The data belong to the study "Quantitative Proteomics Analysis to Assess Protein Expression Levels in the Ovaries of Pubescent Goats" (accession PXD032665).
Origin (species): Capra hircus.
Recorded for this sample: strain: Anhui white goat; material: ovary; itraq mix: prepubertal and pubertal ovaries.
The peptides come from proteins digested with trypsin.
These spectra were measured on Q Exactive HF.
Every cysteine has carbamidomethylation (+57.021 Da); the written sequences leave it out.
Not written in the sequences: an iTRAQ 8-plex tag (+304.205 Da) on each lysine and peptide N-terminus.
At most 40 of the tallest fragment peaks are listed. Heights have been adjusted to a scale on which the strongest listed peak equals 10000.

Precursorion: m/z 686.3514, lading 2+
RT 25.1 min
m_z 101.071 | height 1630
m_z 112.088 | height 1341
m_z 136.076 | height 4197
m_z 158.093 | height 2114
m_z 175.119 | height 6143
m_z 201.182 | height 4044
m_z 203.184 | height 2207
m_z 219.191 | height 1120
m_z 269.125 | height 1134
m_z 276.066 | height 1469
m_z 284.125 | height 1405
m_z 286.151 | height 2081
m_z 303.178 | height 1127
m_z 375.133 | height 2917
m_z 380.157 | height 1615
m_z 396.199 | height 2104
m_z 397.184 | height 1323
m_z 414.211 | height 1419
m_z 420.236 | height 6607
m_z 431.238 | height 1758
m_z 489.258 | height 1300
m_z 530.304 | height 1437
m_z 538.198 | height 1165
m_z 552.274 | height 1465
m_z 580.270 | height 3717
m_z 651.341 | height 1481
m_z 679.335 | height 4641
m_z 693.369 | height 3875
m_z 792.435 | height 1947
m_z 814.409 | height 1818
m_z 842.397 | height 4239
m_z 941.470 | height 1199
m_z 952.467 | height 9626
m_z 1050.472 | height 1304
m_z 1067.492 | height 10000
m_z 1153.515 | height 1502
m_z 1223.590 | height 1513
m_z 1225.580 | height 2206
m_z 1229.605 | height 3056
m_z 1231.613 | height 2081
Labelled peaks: 175.119 y1 +R | 303.178 y2 +Q | 431.238 y3 +Q | 530.304 y4 +V | 693.369 y5 +Y | 792.435 y6 +V | 952.467 y7 +C | 420.236 b1 +D | 580.270 b2 +C | 679.335 b3 +V | 842.397 b4 +Y | 941.470 b5 +V | 158.093 y1-NH3 | 286.151 y2-NH3 | 414.211 y3-NH3 | 552.274 a2 | 651.341 a3 | 814.409 a4 | 101.071 immonium Q | 112.088 immonium R-NH3 | 136.076 immonium Y
Suggested sequence: DCVYVQQR (0.99)
Molecular formula: C51[13C]7H94N17[15N]O18S
Precursor mass error: -2.7 ppm
Share of listed intensity explained: 60%
Bond coverage: 7 of 7
Precursor neutral mass: 1370.688 Da
Residues whose order the peaks leave open: none